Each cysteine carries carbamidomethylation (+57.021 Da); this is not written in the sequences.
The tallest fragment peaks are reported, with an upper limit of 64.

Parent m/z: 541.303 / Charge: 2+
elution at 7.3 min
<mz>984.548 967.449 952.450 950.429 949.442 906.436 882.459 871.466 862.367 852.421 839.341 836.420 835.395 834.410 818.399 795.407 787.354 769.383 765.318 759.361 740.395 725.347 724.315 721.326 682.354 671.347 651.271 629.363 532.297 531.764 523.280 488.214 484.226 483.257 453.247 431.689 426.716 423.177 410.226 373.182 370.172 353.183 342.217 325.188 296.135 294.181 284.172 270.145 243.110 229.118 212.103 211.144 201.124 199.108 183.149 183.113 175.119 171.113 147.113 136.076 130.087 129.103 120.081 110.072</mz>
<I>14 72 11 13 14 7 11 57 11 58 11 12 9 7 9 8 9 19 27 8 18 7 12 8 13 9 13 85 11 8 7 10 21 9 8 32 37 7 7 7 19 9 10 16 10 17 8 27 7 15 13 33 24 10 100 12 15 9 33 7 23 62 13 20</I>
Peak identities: 129.103 y1-H2O, 130.087 y1-NH3, 147.113 y1, 183.149 a2, 211.144 b2, 325.188 b3, 370.172 QPSG internal, 453.247 b4, 483.257 PSGQI internal, 532.297 p-H2O 2+, 629.363 y6, 740.395 y7-NH3, 871.466 y8, 984.548 y9
Assignment: PINQPSGQIK [almost certain]
Modifications: none
Theoretical neutral mass: 1080.5928 Da
Explained intensity: 40%
From protein: Ribosome maturation protein SDO1 (SDO1, Q07953)
Protein's organism: Saccharomyces cerevisiae
Measured neutral mass: 1080.591 Da
Order taken from the database: P5-I9

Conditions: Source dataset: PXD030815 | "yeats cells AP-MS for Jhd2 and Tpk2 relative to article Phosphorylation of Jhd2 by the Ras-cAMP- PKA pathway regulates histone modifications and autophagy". The analysed material came from Saccharomyces cerevisiae. Sample details: material: affinity-purified protein complexes from cell lysate; medium: YPD rich medium; time: grown to OD600 1.0; extract: anti-FLAG or IgG bead affinity purification, on-bead trypsin digest. Digest: trypsin. Fragment spectra were generated by HCD and measured on Q Exactive HF.